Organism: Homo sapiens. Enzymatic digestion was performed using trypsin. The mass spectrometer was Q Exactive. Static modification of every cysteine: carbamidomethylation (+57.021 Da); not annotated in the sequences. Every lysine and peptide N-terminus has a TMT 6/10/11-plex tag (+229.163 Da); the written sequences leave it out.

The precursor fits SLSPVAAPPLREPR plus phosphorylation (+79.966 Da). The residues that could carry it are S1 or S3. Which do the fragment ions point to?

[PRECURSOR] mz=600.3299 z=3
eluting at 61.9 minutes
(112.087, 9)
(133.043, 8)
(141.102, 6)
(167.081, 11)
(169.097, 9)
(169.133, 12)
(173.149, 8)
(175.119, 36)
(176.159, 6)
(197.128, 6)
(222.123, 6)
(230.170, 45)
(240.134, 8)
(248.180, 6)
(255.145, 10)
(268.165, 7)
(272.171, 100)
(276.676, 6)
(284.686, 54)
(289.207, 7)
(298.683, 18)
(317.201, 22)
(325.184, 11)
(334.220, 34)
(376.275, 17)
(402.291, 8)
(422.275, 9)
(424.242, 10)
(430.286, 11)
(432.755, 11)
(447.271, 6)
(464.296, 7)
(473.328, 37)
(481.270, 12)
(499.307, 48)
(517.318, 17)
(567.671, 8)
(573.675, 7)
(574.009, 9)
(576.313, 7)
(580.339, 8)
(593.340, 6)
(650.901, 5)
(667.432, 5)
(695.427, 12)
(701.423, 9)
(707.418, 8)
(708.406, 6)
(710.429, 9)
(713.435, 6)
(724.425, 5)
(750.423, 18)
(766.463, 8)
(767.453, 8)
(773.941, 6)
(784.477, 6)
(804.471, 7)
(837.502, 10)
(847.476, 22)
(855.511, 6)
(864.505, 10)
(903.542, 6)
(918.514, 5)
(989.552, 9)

Compatible with b1 at 317.201 and b2 at 430.286: S3. Not compatible: S1. S3 is the modified position, so the peptide reads SLS(ph)PVAAPPLREPR.

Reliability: 99%
What each peak is: 175.119 is y1, 272.171 is y2, 767.453 is y6, 864.505 is y7, 432.755 is y7²⁺, 317.201 is b1, 430.286 is b2, 255.145 is y2-NH3, 750.423 is y6-NH3, 847.476 is y7-NH3, 424.242 is y7-NH3²⁺, 918.514 is y8-NH3, 989.552 is y9-NH3, 593.340 is y11-NH3²⁺, 499.307 is b3-H3PO4, 695.427 is b5-H3PO4, 766.463 is b6-H3PO4, 837.502 is b7-H3PO4, 650.901 is b11-H3PO4²⁺, 289.207 is a1, 402.291 is a2, 567.671 is precursor-H3PO4³⁺, 141.102 is internal AP-CO, 169.097 is internal AP, 169.133 is internal PV-CO, 197.128 is internal PV, 240.134 is internal AAP, 268.165 is internal PVA, 464.296 is internal PPLR, 112.087 is imm. R-NH3, 230.170 is cleaved tag